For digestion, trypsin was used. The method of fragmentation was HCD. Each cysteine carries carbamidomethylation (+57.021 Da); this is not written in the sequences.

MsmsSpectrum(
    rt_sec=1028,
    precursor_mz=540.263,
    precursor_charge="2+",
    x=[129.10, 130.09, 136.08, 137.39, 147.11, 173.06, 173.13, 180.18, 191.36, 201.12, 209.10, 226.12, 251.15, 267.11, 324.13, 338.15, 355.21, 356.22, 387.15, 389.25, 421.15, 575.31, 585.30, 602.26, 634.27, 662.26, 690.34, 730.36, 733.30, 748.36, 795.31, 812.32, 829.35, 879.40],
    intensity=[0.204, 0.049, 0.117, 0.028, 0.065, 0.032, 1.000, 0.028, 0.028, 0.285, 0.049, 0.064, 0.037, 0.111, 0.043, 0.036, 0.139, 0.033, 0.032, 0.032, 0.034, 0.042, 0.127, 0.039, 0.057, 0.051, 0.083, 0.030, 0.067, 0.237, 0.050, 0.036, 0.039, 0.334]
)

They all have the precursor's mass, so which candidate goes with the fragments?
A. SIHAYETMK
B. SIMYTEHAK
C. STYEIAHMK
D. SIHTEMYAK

The answer is B. b and y ions with a match: 3 for A, 6 for B, 1 for C and 3 for D.

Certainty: 0.99
Ion assignments: y1 = 147.11 | y3 = 355.21 | y5 = 585.30 | y6 = 748.36 | y7 = 879.40 | b2 = 201.12 | y1-H2O = 129.10 | y1-NH3 = 130.09 | a2 = 173.13 | int(HA) = 209.10 | Y immonium = 136.08